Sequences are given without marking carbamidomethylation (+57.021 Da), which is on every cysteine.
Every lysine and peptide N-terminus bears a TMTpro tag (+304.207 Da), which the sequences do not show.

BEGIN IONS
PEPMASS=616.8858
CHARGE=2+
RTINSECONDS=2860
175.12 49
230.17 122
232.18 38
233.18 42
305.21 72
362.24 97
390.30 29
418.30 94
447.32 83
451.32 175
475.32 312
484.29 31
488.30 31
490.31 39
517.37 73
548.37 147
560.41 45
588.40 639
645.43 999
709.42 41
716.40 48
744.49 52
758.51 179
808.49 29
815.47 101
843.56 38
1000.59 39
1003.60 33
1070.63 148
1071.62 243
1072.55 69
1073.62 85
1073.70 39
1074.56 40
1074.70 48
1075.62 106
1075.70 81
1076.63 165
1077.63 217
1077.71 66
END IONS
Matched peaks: 175.12 (y1+), 716.40 (y7+), 815.47 (y8+), 418.30 (b1+), 517.37 (b2+), 744.49 (b4+), 843.56 (b5+), 390.30 (a1+), 305.21 (cleaved tag)
Peptide candidates: {"IVINVGGTR": 0.90}
Mods: only the fixed ones; Intensity explained: 11%; Backbone bonds with an ion: 5 of 8; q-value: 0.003; Taxon: Mus musculus; Order not fixed by the main ion series: I3-N4, G6-T8

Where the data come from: Source organism: Mus musculus. Sample conditions: extract: streptavidin-enriched biotinylated proteins; fraction: fraction 10. Protease for the digest: trypsin. Tandem mass spectra were obtained by HCD.